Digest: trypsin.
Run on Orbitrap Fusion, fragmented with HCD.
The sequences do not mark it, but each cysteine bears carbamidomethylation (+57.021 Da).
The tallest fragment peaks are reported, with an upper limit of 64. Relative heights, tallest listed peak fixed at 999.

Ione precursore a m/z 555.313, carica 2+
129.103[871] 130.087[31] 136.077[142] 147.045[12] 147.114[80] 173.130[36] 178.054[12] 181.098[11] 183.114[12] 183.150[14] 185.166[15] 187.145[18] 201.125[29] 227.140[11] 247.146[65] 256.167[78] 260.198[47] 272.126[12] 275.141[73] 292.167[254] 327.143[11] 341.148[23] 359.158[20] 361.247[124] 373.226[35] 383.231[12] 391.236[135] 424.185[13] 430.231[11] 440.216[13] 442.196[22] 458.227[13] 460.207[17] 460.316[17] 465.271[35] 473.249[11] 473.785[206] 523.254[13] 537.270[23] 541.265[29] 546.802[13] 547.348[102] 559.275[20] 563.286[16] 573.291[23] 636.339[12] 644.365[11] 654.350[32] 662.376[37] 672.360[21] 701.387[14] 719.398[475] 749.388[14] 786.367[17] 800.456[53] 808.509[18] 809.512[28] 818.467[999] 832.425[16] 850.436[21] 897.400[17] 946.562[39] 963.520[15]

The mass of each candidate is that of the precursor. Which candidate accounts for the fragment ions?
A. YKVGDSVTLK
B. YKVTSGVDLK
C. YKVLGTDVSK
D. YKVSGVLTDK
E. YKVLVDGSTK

A, namely YKVGDSVTLK. Count of matched b and y ions: 16 for A, 11 for B, 9 for C, 8 for D and 8 for E.

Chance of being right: 0.99
Interpreted peaks: y1-H2O+ (129.103), y1-NH3+ (130.087), imm(Y) (136.077), y1+ (147.114), int(VT-CO) (173.130), int(VT-H2O) (183.114), int(VT) (201.125), y2+ (260.198), int(VGD) (272.126), b2-NH3+ (275.141), b2+ (292.167), int(VGDS) (359.158), y3+ (361.247), b3-H2O+ (373.226), b3+ (391.236), y4+ (460.316), y9-NH3++ (465.271), y9++ (473.785), prec-NH3++ (546.802), y5+ (547.348), b5+ (563.286), y6-H2O+ (644.365), y6+ (662.376), y7-H2O+ (701.387), y7+ (719.398), b7+ (749.388), y8-H2O+ (800.456), y8+ (818.467), b8-H2O+ (832.425), b8+ (850.436), y9+ (946.562), b9+ (963.520)